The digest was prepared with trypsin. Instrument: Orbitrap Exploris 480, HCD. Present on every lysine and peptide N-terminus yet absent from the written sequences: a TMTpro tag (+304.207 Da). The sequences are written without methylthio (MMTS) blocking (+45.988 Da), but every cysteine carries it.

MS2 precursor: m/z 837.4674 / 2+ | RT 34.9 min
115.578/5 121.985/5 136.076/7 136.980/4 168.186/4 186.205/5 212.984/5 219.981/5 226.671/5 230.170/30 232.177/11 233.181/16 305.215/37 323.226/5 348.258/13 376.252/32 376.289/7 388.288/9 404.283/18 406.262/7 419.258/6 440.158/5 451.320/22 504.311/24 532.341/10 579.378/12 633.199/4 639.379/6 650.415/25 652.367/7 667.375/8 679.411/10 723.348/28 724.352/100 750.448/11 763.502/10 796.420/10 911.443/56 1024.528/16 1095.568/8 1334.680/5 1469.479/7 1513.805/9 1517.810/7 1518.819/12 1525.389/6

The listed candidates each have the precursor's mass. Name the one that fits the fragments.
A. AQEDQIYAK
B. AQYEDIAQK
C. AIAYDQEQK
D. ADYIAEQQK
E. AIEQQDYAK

Option B. Matched b and y ions stand at 3 for A, 11 for B, 4 for C, 4 for D and 2 for E.

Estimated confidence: very high, 99%
Fragment assignments:
| m/z | ion |
|---|---|
| 451.320 | y1 |
| 579.378 | y2 |
| 650.415 | y3 |
| 763.502 | y4 |
| 376.252 | b1 |
| 504.311 | b2 |
| 667.375 | b3 |
| 796.420 | b4 |
| 911.443 | b5 |
| 1024.528 | b6 |
| 1095.568 | b7 |
| 348.258 | a1 |
| 639.379 | a3 |
| 136.076 | imm. Y |
| 305.215 | tag ion |